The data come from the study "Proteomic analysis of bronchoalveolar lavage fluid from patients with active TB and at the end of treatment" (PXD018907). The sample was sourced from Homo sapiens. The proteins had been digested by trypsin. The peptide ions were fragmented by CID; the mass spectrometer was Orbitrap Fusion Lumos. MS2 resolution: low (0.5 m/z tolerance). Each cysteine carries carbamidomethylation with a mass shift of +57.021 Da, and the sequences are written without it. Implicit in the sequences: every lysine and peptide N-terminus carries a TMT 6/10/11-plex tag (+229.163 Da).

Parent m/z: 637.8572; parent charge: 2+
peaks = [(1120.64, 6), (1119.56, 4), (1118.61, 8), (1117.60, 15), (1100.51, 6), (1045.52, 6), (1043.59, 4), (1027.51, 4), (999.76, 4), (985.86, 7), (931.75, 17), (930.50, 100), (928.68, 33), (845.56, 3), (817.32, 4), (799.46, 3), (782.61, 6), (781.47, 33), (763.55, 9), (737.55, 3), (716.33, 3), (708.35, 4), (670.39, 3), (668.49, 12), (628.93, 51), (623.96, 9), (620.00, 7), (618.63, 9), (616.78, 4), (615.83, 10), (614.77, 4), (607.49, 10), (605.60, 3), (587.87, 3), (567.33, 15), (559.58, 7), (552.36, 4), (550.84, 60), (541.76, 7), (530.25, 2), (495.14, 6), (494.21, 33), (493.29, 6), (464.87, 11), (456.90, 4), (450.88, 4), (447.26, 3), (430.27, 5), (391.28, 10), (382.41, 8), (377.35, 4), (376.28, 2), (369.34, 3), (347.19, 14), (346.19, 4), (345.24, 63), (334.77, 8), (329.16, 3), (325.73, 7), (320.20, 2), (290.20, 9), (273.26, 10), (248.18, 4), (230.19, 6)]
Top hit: N(+0.98)GQWTLIGR
Confidence: 45%
Other candidates: NGQ(+0.98)WTLIGR, 25%
The site of the modification is ambiguous.
Peak labels, assuming the first: 345.24 y3 or b1, 530.25 b3, 628.93 p-H2O++, 716.33 b4, 799.46 b5-H2O, 817.32 b5, 930.50 y8, 1043.59 b7, 1100.51 b8